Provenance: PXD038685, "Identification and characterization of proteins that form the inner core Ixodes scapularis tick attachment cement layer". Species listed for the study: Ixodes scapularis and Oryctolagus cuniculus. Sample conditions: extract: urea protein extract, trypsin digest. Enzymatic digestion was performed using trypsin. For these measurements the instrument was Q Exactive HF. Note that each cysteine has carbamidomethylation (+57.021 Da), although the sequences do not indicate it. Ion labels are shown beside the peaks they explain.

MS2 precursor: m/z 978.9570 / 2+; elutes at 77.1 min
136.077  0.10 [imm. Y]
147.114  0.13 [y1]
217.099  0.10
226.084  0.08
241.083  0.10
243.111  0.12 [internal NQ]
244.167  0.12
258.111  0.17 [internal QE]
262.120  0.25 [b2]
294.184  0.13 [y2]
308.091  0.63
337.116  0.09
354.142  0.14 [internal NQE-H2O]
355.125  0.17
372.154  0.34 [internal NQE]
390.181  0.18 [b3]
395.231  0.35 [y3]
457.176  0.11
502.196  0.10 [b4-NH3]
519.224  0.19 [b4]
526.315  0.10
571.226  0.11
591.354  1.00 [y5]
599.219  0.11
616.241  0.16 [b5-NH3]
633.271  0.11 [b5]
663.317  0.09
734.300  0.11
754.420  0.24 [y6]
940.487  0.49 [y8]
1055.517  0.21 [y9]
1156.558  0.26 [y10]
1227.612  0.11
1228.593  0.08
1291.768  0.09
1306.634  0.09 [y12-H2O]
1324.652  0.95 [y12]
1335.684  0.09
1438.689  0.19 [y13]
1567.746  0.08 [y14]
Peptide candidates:
1. FNQENPATDGEYPVTFK - 99%
Modifications: none; Chemical formula: C88H125N21O30; Theoretical neutral mass: 1955.8901 Da; Error: +4.8 ppm; Explained intensity: 72%; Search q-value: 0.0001; Source protein: Salivary lipocalin (IscW_ISCW003336, B7PAK0); Protein positions: 67-83; Protein's organism: Ixodes scapularis